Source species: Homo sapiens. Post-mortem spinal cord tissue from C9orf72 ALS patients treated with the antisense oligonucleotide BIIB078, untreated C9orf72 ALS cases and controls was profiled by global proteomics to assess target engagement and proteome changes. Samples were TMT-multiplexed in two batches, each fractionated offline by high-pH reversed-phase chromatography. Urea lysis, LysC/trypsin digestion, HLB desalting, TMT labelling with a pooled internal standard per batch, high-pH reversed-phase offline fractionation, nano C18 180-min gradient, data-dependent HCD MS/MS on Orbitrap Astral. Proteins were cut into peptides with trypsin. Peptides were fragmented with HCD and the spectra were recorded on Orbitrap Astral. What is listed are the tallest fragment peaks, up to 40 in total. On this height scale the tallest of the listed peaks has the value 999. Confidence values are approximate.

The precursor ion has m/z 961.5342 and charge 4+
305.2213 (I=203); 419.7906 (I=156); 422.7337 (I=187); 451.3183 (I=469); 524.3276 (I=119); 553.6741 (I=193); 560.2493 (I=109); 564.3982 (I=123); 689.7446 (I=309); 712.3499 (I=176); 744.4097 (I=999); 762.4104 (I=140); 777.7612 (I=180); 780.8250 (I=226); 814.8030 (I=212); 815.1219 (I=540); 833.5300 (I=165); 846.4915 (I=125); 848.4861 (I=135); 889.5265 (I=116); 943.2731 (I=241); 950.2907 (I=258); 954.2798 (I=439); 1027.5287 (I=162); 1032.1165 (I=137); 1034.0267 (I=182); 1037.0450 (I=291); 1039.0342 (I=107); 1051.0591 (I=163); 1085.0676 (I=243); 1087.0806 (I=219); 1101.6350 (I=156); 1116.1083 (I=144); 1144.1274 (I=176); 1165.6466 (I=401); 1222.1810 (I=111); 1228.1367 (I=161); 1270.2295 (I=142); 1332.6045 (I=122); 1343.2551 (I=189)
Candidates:
#1 [TMTpro]-K[TMTpro]TDFK[TMTpro]PEDENNVLIQYTNAC[Carbamidomethyl]VK[TMTpro] - 60%
Observed mass: 3842.108 Da
Explained peaks:
b2++ 419.7906
y1 451.3183
b11+++ 744.4097
b13+++ 815.1219
y15-H2O++ 1034.0267
b11++ 1116.1083
b12++ 1165.6466
b13++ 1222.1810
b14-NH3++ 1270.2295